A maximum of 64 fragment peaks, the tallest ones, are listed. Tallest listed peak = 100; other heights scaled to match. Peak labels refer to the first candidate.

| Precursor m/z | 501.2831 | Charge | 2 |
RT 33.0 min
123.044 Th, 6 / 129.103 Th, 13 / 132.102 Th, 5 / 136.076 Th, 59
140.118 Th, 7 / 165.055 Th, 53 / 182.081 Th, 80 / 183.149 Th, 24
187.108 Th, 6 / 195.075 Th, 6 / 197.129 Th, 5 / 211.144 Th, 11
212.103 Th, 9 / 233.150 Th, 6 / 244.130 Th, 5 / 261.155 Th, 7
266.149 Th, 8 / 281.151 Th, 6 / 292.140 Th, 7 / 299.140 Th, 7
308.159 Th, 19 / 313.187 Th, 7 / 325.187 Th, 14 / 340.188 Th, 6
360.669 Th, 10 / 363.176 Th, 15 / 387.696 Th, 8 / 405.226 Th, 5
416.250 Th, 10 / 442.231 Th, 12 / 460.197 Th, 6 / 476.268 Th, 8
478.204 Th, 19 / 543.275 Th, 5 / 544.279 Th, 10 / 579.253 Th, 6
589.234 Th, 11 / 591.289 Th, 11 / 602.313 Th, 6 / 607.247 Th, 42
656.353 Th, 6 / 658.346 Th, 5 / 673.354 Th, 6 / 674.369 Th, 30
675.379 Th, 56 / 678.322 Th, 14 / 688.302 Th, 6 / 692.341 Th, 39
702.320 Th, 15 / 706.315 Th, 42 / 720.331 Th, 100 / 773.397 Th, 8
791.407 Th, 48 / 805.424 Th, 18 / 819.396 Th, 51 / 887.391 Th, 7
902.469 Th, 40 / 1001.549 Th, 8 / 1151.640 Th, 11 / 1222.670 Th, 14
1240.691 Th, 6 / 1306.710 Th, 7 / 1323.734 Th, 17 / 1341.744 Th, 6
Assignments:
y1 132.10
y2 233.15
y4 476.27
y6 692.34
y7 805.42
y8 902.47
b2 197.13
precursor 1001.55
Peptide matches: {"VPIESDKTL": 0.90}
PTMs: none
Chemical formula: C44H76N10O16
Calculated mass: 1000.5441 Da
Precursor mass error: +7.6 ppm
Explained intensity: 12%
Bonds covered: 6 of 8
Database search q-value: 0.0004
Protein match: RAD52 motif-containing protein 1 (RDM1, Q8NG50)
Residues: 9-17
Protein's organism: Homo sapiens

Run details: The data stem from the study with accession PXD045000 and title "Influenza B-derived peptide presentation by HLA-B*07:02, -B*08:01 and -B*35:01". Organism of origin: Homo sapiens. Recorded for this sample: strain: C1R.B*35:01; material: B-lymphoblastoid cells; genotype: transfected with HLA-B*35:01; treatment: uninfected; extract: HLA class I peptides immunopurified with W6/32 antibody; fraction: pool 2. The peptides were not produced by a protease digestion step. Data acquired on Q Exactive.